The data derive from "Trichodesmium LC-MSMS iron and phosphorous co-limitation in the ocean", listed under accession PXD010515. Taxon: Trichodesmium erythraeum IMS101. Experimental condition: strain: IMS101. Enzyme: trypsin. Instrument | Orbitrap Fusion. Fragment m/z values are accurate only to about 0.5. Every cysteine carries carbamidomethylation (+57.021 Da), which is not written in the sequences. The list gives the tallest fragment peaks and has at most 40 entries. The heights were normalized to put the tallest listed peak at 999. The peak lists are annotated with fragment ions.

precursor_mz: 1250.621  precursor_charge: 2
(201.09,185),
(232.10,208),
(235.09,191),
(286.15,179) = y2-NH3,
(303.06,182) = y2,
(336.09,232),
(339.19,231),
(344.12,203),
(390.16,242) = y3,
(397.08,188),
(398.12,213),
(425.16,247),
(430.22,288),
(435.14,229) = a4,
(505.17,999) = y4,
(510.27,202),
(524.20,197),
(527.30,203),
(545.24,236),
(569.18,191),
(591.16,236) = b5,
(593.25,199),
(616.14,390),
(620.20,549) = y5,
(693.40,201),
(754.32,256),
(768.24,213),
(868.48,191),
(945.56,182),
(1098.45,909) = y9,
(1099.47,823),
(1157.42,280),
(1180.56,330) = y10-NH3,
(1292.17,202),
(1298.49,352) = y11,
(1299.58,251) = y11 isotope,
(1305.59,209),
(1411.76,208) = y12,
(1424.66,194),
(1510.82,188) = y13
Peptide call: YLGEQVTQAVITVPAYFN[+0.9840]DSQR (0.90)
Modified residues: deamidation on N18; Chemical formula: C112H170N28O37; Calculated mass: 2499.2282 Da; Source protein: Chaperone protein DnaK (dnaK, Q116E2); Position in protein: 129-150